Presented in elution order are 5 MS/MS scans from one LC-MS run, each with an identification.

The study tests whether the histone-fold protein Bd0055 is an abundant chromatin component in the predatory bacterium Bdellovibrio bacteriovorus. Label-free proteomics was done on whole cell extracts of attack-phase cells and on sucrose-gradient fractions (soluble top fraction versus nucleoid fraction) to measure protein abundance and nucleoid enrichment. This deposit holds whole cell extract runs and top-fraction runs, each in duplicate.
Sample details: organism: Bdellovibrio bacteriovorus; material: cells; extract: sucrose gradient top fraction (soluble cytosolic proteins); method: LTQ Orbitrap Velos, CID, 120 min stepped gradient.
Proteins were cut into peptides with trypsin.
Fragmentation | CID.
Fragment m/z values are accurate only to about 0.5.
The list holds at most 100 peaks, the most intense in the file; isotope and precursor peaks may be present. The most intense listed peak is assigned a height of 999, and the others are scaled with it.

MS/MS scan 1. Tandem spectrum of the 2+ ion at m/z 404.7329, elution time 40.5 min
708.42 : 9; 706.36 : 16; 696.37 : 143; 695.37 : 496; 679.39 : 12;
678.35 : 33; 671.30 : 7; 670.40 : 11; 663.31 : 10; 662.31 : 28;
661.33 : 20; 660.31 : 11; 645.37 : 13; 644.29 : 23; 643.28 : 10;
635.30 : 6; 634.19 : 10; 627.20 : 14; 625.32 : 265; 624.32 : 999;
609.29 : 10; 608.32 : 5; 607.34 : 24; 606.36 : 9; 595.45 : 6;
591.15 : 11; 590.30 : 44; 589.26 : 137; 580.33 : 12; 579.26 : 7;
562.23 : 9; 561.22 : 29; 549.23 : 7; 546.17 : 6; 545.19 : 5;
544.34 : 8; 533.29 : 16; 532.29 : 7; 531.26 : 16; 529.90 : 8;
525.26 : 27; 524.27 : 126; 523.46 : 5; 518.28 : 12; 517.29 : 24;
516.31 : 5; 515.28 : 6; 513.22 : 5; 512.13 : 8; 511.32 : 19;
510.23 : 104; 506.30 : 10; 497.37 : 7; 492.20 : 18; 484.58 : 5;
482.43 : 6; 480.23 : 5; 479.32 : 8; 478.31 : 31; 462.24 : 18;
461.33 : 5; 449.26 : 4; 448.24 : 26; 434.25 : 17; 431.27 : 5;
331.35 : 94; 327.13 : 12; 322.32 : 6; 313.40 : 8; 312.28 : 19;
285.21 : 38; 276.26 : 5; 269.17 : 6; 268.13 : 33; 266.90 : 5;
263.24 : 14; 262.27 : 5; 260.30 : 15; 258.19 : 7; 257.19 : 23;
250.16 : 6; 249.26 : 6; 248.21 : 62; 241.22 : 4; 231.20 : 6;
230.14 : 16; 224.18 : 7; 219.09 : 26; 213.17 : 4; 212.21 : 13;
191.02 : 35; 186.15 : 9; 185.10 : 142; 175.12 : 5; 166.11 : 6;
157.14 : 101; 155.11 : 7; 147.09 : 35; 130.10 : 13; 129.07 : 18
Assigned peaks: 147.09 [y1 +K], 248.21 [y2 +T], 510.23 [y4 +YV], 624.32 [y5 +N], 695.37 [y6 +A], 185.10 [b2 +IA], 561.22 [b5 +NYV], 662.31 [b6 +T], 607.34 [y5-NH3], 678.35 [y6-NH3], 644.29 [b6-H2O], 157.14 [a2], 511.32 [y4 isotope], 562.23 [b5 isotope], 608.32 [y5-NH3 isotope], 625.32 [y5 isotope], 663.31 [b6 isotope], 679.39 [y6-NH3 isotope], 696.37 [y6 isotope]
Peptide call: IANYVTK
Estimated probability: 0.99

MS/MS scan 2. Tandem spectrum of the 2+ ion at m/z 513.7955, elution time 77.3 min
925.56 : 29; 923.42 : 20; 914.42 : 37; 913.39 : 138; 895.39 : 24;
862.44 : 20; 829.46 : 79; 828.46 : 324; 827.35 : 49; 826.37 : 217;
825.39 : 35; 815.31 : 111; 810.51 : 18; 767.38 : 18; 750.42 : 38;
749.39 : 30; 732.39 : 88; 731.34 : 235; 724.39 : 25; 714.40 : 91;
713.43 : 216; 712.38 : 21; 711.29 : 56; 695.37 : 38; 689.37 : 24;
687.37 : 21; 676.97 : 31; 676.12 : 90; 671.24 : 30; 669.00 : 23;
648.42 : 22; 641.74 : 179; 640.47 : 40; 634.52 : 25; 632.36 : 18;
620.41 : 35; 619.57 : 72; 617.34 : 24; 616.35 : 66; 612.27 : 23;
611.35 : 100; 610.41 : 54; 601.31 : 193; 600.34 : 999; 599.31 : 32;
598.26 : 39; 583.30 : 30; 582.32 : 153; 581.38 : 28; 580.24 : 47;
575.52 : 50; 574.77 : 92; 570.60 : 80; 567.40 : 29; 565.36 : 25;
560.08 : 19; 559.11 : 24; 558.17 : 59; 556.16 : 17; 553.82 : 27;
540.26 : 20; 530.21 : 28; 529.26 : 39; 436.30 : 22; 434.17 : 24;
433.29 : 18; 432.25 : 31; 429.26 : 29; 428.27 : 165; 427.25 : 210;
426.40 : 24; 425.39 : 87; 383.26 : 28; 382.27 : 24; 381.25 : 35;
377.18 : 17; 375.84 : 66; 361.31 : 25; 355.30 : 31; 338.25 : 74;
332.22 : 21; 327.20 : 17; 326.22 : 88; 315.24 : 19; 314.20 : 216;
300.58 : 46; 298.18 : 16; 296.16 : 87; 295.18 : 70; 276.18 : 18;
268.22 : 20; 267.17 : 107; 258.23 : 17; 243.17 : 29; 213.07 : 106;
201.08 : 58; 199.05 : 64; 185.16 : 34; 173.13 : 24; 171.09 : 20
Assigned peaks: 361.31 [y3 +TLK], 432.25 [y4 +A], 600.34 [y6 +PA], 713.43 [y7 +L], 828.46 [y8 +D], 925.56 [y9 +P], 199.05 [b2 +TP], 314.20 [b3 +D], 427.25 [b4 +L], 767.38 [b8], 582.32 [y6-H2O], 695.37 [y7-H2O], 296.16 [b3-H2O], 749.39 [b8-H2O], 862.44 [b9-H2O], 171.09 [a2], 601.31 [y6 isotope], 714.40 [y7 isotope], 829.46 [y8 isotope]
Peptide call: TPDLPAATLK
Estimated probability: 0.99

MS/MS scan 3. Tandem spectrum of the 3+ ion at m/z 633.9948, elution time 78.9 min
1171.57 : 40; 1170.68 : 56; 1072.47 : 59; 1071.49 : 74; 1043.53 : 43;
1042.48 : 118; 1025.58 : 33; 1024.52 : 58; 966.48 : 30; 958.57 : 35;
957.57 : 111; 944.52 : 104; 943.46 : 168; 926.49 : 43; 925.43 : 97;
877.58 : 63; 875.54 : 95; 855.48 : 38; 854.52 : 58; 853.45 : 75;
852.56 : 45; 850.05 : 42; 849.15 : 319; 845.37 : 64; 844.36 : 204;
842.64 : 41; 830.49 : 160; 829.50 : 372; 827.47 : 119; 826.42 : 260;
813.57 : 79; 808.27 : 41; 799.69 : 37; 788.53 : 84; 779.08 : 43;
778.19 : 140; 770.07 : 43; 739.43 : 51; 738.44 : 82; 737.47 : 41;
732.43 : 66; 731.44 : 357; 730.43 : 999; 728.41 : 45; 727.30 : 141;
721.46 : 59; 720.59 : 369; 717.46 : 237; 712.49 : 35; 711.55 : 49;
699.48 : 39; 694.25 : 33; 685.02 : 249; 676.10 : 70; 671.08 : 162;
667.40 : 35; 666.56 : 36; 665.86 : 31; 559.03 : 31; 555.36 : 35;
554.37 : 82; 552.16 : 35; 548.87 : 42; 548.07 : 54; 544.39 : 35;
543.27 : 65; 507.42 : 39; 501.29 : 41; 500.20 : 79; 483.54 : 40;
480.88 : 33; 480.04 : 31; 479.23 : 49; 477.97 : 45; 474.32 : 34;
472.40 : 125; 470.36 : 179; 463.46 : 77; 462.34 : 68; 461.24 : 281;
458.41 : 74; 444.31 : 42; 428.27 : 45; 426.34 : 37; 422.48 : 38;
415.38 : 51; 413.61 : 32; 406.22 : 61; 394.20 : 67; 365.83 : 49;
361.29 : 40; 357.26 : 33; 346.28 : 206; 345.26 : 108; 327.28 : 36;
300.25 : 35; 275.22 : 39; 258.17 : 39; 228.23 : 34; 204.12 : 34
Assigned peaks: 204.12 [y2 +GK], 275.22 [y3 +A], 346.28 [y4 +A], 461.24 [y5 +D], 730.43 [y8 +VVA], 829.50 [y9 +V], 415.38 [y9++], 957.57 [y10 +Q], 345.26 [b3 +SEK], 844.36 [b8], 943.46 [b9 +V], 472.40 [b9++], 1071.49 [b10 +Q], 1170.68 [b11 +V], 685.02 [b13++ +VV], 720.59 [b14++ +A], 849.15 [b17++ +DAA], 470.36 [y10-H2O++], 826.42 [b8-H2O], 925.43 [b9-H2O], 778.19 [b15++ or y16++], 462.34 [y5 isotope], 731.44 [y8 isotope], 827.47 [b8-H2O isotope], 830.49 [y9 isotope], 845.37 [b8 isotope], 926.49 [b9-H2O isotope], 944.52 [b9 isotope], 958.57 [y10 isotope], 1072.47 [b10 isotope], 1171.57 [b11 isotope]
Peptide call: SEKPESGEVQVVVADAAGK
Estimated probability: 0.99

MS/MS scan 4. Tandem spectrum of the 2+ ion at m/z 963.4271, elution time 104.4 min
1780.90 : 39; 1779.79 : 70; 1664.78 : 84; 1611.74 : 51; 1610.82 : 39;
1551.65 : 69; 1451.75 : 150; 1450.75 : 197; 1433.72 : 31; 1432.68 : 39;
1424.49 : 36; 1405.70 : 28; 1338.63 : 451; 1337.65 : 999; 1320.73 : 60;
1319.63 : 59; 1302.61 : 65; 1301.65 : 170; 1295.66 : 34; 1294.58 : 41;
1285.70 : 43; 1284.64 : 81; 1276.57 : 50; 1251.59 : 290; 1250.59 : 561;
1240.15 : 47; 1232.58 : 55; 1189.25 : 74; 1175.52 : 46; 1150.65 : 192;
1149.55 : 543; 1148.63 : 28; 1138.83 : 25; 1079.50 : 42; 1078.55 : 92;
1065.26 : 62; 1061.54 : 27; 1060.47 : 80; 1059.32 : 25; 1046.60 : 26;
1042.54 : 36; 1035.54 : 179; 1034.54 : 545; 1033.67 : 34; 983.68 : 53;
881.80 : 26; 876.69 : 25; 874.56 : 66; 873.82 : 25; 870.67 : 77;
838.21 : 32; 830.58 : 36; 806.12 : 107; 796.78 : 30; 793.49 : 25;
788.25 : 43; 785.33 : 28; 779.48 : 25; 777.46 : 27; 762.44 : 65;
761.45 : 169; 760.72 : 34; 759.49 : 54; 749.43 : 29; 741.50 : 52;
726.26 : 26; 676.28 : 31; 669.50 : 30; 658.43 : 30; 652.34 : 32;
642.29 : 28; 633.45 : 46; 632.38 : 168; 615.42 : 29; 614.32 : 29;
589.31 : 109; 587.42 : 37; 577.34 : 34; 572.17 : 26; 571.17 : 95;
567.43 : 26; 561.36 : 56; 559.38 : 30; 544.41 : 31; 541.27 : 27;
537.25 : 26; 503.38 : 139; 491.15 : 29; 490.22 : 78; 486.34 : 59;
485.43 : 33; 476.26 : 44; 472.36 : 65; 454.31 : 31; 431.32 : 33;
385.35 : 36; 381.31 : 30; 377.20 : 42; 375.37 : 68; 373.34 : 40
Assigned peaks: 375.37 [y3 +LDK], 503.38 [y4 +Q], 632.38 [y5 +E], 761.45 [y6 +E], 1034.54 [y8 +WS], 1149.55 [y9 +D], 1250.59 [y10 +T], 1337.65 [y11 +S], 1450.75 [y12 +L], 1610.82 [y13 +C(cam)], 806.12 [y13++], 476.26 [b4], 589.31 [b5 +L], 676.28 [b6 +S], 777.46 [b7 +T], 1078.55 [b9 +DW], 1294.58 [b11 +SE], 1551.65 [b13 +EQ], 1664.78 [b14 +L], 1779.79 [b15 +D], 486.34 [y4-NH3], 614.32 [y5-H2O], 1232.58 [y10-H2O], 1319.63 [y11-H2O], 1432.68 [y12-H2O], 571.17 [b5-H2O], 658.43 [b6-H2O], 759.49 [b7-H2O], 1060.47 [b9-H2O], 1276.57 [b11-H2O], 1405.70 [b12-H2O], 561.36 [a5], 749.43 [a7], 572.17 [b5-H2O isotope], 633.45 [y5 isotope], 762.44 [y6 isotope], 1035.54 [y8 isotope], 1061.54 [b9-H2O isotope], 1079.50 [b9 isotope], 1150.65 [y9 isotope], 1251.59 [y10 isotope], 1295.66 [b11 isotope], 1338.63 [y11 isotope], 1451.75 [y12 isotope], 1780.90 [b15 isotope]
Peptide call: VSEC(cam)LSTDWSEEQLDK
Estimated probability: 0.99

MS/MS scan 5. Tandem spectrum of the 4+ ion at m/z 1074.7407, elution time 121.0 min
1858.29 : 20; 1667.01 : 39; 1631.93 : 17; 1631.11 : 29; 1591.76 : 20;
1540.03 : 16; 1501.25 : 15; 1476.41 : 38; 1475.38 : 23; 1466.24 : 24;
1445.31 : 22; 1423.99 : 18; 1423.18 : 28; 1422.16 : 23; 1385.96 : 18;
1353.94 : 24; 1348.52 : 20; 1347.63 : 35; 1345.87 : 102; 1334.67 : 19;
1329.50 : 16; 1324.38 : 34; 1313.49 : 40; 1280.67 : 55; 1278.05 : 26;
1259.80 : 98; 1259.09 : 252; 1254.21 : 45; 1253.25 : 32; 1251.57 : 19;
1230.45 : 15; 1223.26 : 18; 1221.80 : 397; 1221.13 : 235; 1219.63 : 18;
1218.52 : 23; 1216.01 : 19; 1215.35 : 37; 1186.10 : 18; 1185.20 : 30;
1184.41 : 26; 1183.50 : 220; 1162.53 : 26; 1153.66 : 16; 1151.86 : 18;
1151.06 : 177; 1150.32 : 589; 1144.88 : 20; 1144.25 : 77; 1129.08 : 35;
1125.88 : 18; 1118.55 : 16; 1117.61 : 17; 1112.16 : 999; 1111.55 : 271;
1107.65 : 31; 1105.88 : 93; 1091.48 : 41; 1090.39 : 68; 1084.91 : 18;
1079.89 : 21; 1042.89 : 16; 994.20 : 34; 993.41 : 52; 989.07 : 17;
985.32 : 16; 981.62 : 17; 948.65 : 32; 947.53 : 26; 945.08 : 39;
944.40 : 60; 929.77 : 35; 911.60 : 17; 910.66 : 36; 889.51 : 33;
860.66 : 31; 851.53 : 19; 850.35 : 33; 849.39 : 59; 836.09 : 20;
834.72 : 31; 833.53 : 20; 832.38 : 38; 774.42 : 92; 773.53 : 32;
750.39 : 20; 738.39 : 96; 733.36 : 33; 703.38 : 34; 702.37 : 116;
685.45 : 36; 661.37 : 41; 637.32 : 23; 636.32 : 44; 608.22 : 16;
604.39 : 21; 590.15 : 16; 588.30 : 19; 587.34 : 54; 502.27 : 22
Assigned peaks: 604.39 [y4], 661.37 [y5 +G], 774.42 [y6 +L], 889.51 [y7 +D], 1218.52 [y10 +TDL], 1347.63 [y11 +E], 738.39 [y13++ +GA], 1422.16 [y25++], 1667.01 [y30++], 1111.55 [y30+++], 1150.32 [y31+++ +D], 1221.13 [y33+++ +NV], 636.32 [b5], 750.39 [b6 +N], 849.39 [b7 +V], 1107.65 [b20++], 1475.38 [b27++], 587.34 [y4-NH3], 733.36 [b6-NH3], 947.53 [b8-NH3], 1105.88 [y30-H2O+++ or y30-NH3+++], 588.30 [y4-NH3 isotope], 637.32 [b5 isotope], 850.35 [b7 isotope]
Peptide call: FDPYLNVDPGTM(ox)SPLQHGEVYVTEDGAETDLDLGHYER
Estimated probability: 0.99